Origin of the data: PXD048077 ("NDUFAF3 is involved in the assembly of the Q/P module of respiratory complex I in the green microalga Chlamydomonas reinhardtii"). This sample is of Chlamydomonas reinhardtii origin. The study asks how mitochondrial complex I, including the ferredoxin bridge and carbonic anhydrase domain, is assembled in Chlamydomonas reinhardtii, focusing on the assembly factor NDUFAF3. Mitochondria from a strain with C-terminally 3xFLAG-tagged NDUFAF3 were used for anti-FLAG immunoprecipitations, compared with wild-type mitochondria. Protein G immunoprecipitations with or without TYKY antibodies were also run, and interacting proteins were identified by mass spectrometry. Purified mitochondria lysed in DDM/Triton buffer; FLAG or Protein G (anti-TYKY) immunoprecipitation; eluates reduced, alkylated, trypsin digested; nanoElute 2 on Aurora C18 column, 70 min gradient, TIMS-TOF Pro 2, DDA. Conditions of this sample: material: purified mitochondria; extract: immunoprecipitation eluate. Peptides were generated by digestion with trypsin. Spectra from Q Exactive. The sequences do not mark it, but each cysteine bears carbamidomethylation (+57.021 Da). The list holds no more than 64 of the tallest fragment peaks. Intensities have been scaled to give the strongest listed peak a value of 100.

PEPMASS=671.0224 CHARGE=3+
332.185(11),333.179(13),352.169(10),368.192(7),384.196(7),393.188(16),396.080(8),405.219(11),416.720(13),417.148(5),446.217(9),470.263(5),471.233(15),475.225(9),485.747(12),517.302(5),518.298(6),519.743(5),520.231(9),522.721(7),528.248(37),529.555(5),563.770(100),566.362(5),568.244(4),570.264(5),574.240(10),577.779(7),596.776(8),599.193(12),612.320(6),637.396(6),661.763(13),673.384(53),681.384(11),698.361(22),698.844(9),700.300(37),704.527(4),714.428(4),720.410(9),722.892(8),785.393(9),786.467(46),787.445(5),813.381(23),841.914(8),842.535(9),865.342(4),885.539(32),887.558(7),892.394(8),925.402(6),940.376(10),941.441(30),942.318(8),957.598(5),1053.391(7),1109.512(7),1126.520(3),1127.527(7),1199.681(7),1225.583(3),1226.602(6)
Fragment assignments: 333.18 is y3 | 517.30 is y5 | 673.38 is y7 | 786.47 is y8 | 885.54 is y9 | 471.23 is b4 | 700.30 is b6 | 813.38 is b7 | 941.44 is b8 | 528.25 is b9^2 | 1126.52 is b10 | 563.77 is b10^2 | 1225.58 is b11 | 698.36 is b13^2 | 568.24 is b5-18 | 519.74 is b9-17^2 | 1109.51 is b10-17 | 785.39 is a7
Candidate: RQEGDNIQNAVLGVIAEGK
Assignment confidence: 99%
Not ruled out: nothing close
Chemical formula: C84H143N27O30
Calculated mass: 2010.0494 Da
Explained intensity: 55%
Cleavages seen: 11 of 18
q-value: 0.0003
Source protein: Isopropylmalate dehydrogenase-like domain-containing protein (CHLRE_02g143250v5, A0A2K3E3Z0)
Residues: 299-317
Neutral mass: 2010.045 Da